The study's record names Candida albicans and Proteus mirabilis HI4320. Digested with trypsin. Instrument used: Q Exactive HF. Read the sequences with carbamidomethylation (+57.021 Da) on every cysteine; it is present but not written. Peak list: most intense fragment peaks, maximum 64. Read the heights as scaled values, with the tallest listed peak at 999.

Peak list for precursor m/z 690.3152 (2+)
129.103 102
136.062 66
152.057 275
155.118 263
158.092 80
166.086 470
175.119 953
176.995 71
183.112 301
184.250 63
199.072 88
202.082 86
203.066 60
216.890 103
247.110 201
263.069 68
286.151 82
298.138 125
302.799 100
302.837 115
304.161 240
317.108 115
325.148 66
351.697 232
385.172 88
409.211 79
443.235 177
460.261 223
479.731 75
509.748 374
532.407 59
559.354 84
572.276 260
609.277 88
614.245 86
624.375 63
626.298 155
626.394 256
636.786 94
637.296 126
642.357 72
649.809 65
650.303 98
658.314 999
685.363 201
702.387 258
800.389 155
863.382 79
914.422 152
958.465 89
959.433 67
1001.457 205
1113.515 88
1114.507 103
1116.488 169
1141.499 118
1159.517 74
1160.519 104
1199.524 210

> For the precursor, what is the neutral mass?
The expression (m/z − 1.00728) × 2 evaluates to 1378.616 Da.

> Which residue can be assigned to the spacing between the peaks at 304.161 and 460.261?
The spacing comes out at 156.100. That corresponds to arginine (R), residue mass 156.101.

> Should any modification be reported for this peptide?
Yes. Present: oxidation on M2.

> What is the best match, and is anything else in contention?
1) VM[Oxidation]DSNDLERER 0.99

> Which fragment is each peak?
| m/z | ion |
|---|---|
| 158.092 | y1-NH3 |
| 175.119 | y1 |
| 183.112 | b2-CH4SO |
| 202.082 | int(SN) |
| 203.066 | int(DS) |
| 247.110 | b2 |
| 263.069 | int(M[Oxidation]D) |
| 286.151 | y2-H2O |
| 298.138 | b3-CH4SO |
| 304.161 | y2 |
| 317.108 | int(DSN) |
| 351.697 | y5++ |
| 385.172 | b4-CH4SO |
| 409.211 | y6++ |
| 443.235 | y3-NH3 |
| 460.261 | y3 |
| 509.748 | y8++ |
| 572.276 | y4-NH3 |
| 614.245 | b6-CH4SO |
| 658.314 | precursor-CH4SO++ |
| 685.363 | y5-NH3 |
| 702.387 | y5 |
| 800.389 | y6-NH3 |
| 914.422 | y7-NH3 |
| 1001.457 | y8-NH3 |
| 1116.488 | y9-NH3 |

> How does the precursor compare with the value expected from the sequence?
Calc. m/z 690.3146, error +0.8 ppm.

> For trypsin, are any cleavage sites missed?
1 left uncut: after R9.